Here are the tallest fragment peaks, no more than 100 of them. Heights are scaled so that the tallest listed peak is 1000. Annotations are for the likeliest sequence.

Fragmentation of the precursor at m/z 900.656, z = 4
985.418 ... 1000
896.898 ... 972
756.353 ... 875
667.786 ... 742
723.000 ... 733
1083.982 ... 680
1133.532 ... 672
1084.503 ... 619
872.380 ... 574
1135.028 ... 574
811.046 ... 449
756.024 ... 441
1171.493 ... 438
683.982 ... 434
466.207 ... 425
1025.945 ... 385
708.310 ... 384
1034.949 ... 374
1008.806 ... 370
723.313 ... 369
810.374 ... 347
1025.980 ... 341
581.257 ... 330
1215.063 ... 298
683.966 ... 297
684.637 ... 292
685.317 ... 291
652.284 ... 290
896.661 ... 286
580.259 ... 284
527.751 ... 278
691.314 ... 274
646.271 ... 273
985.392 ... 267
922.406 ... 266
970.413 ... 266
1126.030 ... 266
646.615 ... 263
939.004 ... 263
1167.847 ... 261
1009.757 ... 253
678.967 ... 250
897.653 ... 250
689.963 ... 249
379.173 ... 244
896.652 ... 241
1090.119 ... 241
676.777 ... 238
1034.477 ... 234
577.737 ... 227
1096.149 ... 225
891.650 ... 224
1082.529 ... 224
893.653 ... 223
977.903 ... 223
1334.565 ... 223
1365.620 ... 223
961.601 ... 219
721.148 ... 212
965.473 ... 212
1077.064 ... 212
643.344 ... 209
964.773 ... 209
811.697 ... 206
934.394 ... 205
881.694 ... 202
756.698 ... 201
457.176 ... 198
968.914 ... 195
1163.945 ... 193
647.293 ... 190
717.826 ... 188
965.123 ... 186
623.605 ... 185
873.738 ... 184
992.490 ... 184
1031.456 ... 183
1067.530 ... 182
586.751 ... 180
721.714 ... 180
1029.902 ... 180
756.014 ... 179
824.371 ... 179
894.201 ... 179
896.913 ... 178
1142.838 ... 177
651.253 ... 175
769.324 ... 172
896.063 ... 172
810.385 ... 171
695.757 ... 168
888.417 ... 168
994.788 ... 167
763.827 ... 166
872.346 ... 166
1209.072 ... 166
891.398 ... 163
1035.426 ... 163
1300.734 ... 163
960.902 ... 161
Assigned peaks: 379.173 is y3; 466.207 is y4; 580.259 is y5; 708.310 is y6; 985.418 is y8; 1171.493 is y9; 1334.565 is y10; 667.786 is y10++; 581.257 is b10++; 769.324 is b14++; 934.394 is b18++; 977.903 is b19++; 652.284 is b19+++; 1034.477 is b20++; 689.963 is b20+++; 1083.982 is b21++; 723.000 is b21+++; 1133.532 is b22++; 756.024 is b22+++; 1215.063 is b23++; 810.374 is b23+++; 964.773 is b26+++; 577.737 is y9-NH3++; 968.914 is b19-H2O++; 756.353 is b22+++ M+1
Leading candidate: MYFLTAHHCGM(ox)GTASTAASIVVYWNYQNSTCR
Confidence: moderate, 75%
Lower-ranked matches: M(ox)YFLTAHHCGMGTASTAASIVVYWNYQNSTCR - very weak, 5%; another sequence or form - very weak, 20%
The site of the modification is ambiguous.
Protein: Protease 1 (P15636)
Species: Achromobacter lyticus

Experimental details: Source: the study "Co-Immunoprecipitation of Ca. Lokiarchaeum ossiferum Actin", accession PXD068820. Taxonomy: Candidatus Lokiarchaeum ossiferum. Experimental condition: material: formaldehyde-crosslinked cell lysate; treatment: anti-Lokiactin antibody pull-down; extract: immunoprecipitation, on-bead digest. Digestion of the proteins employed trypsin. MS used: timsTOF HT.